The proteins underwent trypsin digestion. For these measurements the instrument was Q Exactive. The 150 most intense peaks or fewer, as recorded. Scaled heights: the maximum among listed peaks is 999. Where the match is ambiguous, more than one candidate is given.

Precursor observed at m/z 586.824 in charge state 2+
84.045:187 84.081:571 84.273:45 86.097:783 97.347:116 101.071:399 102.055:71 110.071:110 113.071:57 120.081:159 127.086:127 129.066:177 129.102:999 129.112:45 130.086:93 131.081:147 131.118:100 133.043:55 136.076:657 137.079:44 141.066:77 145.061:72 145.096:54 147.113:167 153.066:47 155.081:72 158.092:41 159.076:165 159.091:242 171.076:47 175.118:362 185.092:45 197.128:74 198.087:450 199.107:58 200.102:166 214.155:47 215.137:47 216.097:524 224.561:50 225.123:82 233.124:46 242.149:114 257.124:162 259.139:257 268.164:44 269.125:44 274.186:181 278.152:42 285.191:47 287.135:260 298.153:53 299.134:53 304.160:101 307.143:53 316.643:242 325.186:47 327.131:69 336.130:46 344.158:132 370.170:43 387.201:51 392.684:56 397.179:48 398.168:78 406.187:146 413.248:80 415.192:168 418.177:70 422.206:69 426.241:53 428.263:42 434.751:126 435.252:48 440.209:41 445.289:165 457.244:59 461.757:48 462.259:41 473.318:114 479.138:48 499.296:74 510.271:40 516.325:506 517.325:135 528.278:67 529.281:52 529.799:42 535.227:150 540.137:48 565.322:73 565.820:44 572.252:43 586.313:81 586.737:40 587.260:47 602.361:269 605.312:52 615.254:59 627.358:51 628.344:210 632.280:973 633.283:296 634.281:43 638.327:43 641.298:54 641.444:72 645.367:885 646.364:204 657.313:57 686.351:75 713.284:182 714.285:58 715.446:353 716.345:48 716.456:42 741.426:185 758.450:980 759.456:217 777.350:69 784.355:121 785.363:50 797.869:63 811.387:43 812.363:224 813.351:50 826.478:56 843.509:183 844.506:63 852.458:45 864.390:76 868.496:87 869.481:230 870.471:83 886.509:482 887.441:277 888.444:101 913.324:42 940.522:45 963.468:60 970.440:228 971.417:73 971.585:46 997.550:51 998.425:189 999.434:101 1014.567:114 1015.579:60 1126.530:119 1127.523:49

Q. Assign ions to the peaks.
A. y1 +R = 175.118 | y2 +V = 274.186 | y3 +K(+43.01) = 445.289 | y4 +A = 516.325 | y5 +E = 645.367 | y6 +L = 758.450 | y7 +Q = 886.509 | y9 +GA = 1014.567 | b2 +AS = 159.076 | b3 +G = 216.097 | b4 +A = 287.135 | b5 +Q = 415.192 | b6 +L = 528.278 | b7 +E = 657.313 | y1-17 = 158.092 | y3-17 = 428.263 | y4-17 = 499.296 | y5-18 = 627.358 | y5-17 = 628.344 | y6-17 = 741.426 | y7-18 = 868.496 | y7-17 = 869.481 | y7-18^2 = 434.751 | y8-17 = 940.522 | b2-18 = 141.066 | b3-18 = 198.087 | b4-18 = 269.125 | b5-18 = 397.179 | b5-17 = 398.168 | b6-18 = 510.271 | a2 = 131.081 | a4 = 259.139 | a5 = 387.201 | int GA = 129.066 | int SG = 145.061 | int AQ = 200.102 | int QL-28 = 214.155 | int QL = 242.149 | int GAQ = 257.124 | int SGAQ = 344.158 | immonium E-18 = 84.045 | immonium L/I = 86.097 | immonium Q = 101.071 | immonium E = 102.055 | immonium R = 129.112 | y7-18^2 isotope = 435.252 | y4 isotope = 517.325 | y5 isotope = 646.364 | y6 isotope = 759.456 | y9 isotope = 1015.579

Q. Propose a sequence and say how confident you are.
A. ASGAQLEAK(+43.01)VR
Probability correct: 90%
Not ruled out: none